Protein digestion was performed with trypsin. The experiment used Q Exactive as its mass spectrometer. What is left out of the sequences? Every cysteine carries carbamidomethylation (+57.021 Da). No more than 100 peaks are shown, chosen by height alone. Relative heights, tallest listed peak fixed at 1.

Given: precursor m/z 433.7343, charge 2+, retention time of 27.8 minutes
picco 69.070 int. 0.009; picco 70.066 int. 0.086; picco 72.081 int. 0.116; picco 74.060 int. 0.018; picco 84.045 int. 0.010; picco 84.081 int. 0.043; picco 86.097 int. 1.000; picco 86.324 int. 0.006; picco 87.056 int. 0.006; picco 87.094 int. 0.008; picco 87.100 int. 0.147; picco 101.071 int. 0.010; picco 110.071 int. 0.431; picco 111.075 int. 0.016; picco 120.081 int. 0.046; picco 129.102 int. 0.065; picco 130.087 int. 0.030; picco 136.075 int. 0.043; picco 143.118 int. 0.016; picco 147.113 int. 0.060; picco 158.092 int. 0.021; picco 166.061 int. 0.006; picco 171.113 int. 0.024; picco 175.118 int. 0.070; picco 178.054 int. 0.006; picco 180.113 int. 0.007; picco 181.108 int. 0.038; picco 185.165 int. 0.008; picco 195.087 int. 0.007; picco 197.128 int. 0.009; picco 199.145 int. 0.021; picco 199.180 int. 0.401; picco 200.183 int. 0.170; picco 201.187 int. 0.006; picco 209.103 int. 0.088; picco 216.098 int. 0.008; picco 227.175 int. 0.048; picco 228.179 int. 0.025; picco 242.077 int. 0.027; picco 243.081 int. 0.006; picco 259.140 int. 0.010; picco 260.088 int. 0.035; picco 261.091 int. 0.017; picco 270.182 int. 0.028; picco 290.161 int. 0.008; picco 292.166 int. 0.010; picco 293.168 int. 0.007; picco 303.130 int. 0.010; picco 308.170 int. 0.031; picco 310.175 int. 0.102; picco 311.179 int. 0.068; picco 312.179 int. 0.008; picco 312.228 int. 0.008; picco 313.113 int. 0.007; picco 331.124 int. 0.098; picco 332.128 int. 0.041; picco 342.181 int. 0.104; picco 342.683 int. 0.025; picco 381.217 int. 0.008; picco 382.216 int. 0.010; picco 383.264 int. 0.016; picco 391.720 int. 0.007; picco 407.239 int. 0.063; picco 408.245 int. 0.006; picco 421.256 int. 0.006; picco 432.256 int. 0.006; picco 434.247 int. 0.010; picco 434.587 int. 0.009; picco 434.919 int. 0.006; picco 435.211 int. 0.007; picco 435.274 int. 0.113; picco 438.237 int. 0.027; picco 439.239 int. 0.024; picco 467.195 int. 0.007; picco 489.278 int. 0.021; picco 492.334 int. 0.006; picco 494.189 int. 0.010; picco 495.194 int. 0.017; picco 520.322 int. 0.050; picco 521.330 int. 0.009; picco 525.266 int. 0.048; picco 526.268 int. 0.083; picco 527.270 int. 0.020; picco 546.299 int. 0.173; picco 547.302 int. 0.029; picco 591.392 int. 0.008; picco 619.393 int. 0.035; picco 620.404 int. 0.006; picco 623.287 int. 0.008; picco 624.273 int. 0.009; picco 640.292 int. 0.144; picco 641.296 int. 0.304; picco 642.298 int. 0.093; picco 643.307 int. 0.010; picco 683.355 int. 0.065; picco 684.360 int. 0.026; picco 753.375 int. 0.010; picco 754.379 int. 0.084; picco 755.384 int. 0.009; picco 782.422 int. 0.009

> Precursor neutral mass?
Neutral mass = 2 × (m/z − 1.00728) = 865.454 Da.

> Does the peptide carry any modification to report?
No modification to report.

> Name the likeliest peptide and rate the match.
LIDSGAYK
Confidence: secure

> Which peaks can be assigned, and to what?
K-NH3 immonium 84.08; L/I immonium 86.10; y1-H2O 129.10; y1-NH3 130.09; Y immonium 136.08; y1 147.11; a2 199.18; int(SGA) 216.10; b2 227.18; int(DSG-H2O) 242.08; int(DSG-H2O) M+1 243.08; int(DSG) 260.09; y2-H2O 292.17; y2 310.18; int(DSGA) 331.12; int(DSGA) M+1 332.13; y3 381.22; y4 438.24; y5 525.27; y6 640.29; y7 753.38

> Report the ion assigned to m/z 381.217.
It is y3 at m/z 381.217: the last 3 residues (AYK), charge 1+.

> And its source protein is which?
ABC transporter substrate-binding protein (RAM_47230, A0A9R0P7T3), residues 269 to 276.